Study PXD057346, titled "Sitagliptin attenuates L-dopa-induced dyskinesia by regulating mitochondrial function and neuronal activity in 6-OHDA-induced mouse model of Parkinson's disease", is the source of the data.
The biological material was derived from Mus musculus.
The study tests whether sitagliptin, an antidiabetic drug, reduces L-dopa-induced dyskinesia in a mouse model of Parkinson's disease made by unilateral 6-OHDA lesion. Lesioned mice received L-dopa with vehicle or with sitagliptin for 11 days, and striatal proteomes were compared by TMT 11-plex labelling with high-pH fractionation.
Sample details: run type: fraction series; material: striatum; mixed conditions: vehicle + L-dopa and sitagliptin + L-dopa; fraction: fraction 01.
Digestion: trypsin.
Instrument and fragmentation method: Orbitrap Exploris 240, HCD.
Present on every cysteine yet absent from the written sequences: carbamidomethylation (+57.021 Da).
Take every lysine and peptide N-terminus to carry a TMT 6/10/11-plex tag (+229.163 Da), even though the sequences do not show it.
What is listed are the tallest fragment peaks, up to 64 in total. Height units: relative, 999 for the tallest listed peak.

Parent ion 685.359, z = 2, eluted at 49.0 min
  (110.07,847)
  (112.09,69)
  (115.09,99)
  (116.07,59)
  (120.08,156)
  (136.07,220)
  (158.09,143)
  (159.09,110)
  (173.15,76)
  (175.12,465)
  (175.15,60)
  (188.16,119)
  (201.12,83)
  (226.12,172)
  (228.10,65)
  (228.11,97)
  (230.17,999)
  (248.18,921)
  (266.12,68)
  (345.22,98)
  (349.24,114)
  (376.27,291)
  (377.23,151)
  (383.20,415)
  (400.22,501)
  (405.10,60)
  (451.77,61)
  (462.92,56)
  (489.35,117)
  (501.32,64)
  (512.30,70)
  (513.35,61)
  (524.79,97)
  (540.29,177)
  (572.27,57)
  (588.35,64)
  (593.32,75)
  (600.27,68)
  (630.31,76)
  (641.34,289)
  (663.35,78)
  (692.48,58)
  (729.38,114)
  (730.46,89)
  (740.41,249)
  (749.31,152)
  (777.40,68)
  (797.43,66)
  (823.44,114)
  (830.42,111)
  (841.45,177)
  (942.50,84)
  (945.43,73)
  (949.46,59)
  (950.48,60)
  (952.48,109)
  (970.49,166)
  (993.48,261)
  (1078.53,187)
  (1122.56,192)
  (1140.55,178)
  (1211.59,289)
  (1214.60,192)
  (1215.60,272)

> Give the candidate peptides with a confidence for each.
{"FYTVTEPQR": "99%"}

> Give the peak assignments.
112.09 (immonium R-NH3) | 120.08 (immonium F) | 136.07 (immonium Y) | 158.09 (y1-NH3) | 175.12 (y1) | 230.17 (intact tag) | 349.24 (a1) | 377.23 (b1) | 383.20 (y3-NH3) | 400.22 (y3) | 512.30 (a2) | 540.29 (b2) | 630.31 (y5) | 641.34 (b3) | 729.38 (y6) | 740.41 (b4) | 823.44 (b5-H2O) | 830.42 (y7) | 841.45 (b5) | 942.50 (a6) | 952.48 (b6-H2O) | 970.49 (b6) | 993.48 (y8)

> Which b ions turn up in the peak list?
b1, b2, b3, b4, b5 and b6.

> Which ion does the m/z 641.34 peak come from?
The ion observed at m/z 641.34 is b3. It represents the first 3 residues (FYT), charge 1+.